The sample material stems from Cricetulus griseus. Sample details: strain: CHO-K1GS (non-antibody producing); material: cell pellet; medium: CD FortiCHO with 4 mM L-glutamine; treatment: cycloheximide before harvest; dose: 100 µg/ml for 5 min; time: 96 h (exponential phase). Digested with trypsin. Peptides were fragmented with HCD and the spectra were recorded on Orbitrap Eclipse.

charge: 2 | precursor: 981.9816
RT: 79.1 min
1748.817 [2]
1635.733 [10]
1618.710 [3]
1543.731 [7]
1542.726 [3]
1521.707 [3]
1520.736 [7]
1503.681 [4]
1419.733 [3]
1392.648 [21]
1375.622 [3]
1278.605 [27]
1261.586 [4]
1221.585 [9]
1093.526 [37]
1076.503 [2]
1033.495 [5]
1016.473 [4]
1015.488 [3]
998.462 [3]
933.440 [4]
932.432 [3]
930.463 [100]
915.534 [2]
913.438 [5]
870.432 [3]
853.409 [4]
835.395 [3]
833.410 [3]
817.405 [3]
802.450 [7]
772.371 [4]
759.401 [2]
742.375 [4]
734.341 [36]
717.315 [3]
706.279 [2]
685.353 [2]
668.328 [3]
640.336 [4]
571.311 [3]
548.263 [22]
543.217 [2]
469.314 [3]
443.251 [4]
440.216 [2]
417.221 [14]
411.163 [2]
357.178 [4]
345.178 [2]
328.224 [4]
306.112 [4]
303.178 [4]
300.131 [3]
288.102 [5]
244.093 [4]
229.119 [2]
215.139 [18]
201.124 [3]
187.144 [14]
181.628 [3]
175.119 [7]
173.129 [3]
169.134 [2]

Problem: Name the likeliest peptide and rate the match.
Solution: TLLDQNGQYPVWMNQR
Chance of being right: 0.99

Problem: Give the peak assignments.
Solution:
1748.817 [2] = y14
1635.733 [10] = y13
1618.710 [3] = y13-NH3
1543.731 [7] = n/a
1542.726 [3] = n/a
1521.707 [3] = n/a
1520.736 [7] = n/a
1503.681 [4] = y12-NH3
1419.733 [3] = n/a
1392.648 [21] = y11
1375.622 [3] = y11-NH3
1278.605 [27] = y10
1261.586 [4] = y10-NH3
1221.585 [9] = y9
1093.526 [37] = y8
1076.503 [2] = y8-NH3
1033.495 [5] = b9
1016.473 [4] = b9-NH3
1015.488 [3] = b9-H2O
998.462 [3] = n/a
933.440 [4] = n/a
932.432 [3] = n/a
930.463 [100] = y7
915.534 [2] = n/a
913.438 [5] = y7-NH3
870.432 [3] = b8
853.409 [4] = b8-NH3
835.395 [3] = n/a
833.410 [3] = y6
817.405 [3] = n/a
802.450 [7] = n/a
772.371 [4] = n/a
759.401 [2] = n/a
742.375 [4] = b7
734.341 [36] = y5
717.315 [3] = y5-NH3
706.279 [2] = n/a
685.353 [2] = b6
668.328 [3] = b6-NH3
640.336 [4] = n/a
571.311 [3] = b5
548.263 [22] = y4
543.217 [2] = n/a
469.314 [3] = n/a
443.251 [4] = b4
440.216 [2] = n/a
417.221 [14] = y3
411.163 [2] = n/a
357.178 [4] = internal LDQ
345.178 [2] = n/a
328.224 [4] = b3
306.112 [4] = n/a
303.178 [4] = y2
300.131 [3] = internal QNG
288.102 [5] = n/a
244.093 [4] = internal DQ
229.119 [2] = internal LD
215.139 [18] = b2
201.124 [3] = internal LD-CO
187.144 [14] = a2
181.628 [3] = n/a
175.119 [7] = y1
173.129 [3] = n/a
169.134 [2] = n/a
Further peaks fit a co-eluting peptide: TSGVVTSC(cam)TGVLPQLSMVK [z=2] - b4 345.178, y7 802.450, y8 915.534, y13 1419.733